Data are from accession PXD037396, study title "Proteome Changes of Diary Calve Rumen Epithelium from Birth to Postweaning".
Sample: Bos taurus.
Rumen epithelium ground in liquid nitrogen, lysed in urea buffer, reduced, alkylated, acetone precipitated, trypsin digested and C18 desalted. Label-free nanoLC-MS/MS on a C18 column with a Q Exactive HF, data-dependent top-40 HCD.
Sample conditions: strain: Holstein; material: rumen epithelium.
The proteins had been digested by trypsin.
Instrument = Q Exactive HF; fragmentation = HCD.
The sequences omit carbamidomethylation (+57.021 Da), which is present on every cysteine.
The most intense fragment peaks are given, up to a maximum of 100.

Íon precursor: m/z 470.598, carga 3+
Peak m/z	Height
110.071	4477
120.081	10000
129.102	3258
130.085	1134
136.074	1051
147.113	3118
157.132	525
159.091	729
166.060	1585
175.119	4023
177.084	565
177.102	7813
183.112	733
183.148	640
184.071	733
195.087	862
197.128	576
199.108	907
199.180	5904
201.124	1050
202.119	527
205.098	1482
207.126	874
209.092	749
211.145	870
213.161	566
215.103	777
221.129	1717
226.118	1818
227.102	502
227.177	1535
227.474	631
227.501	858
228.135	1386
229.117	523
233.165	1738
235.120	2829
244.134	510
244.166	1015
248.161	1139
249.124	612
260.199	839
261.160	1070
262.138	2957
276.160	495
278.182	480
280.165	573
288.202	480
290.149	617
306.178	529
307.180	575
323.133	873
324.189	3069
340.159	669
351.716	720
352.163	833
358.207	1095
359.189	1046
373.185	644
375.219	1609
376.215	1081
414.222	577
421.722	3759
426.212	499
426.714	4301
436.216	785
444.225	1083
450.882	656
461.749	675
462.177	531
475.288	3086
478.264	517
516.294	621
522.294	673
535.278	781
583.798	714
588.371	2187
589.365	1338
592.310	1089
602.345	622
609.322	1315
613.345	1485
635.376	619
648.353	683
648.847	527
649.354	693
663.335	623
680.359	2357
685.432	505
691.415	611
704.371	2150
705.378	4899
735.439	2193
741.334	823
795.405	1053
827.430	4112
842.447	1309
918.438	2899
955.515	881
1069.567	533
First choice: LLNNKFASFIDK
Assignment confidence: almost certain
Modified residues: none
Calculated monoisotopic mass: 1408.7715 Da
Matched intensity: 33%
Bonds covered: 11 of 11
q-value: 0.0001
From protein: KRT4 protein (KRT4, A4IFP2)
Residues: 153-164
Neutral mass: 1408.772 Da
Order taken from the database: none
Peak assignments: 147.113 y1; 262.138 y2; 375.219 y3; 522.294 y4; 609.322 y5; 680.359 y6; 827.430 y7; 414.222 y7++; 955.515 y8; 478.264 y8++; 1069.567 y9; 535.278 y9++; 592.310 y10++; 648.847 y11++; 227.177 b2; 129.102 y1-H2O; 130.085 y1-NH3; 663.335 y6-NH3; 583.798 y10-NH3++; 324.189 b3-NH3; 199.180 a2; 120.081 F immonium; 649.354 y11++ M+1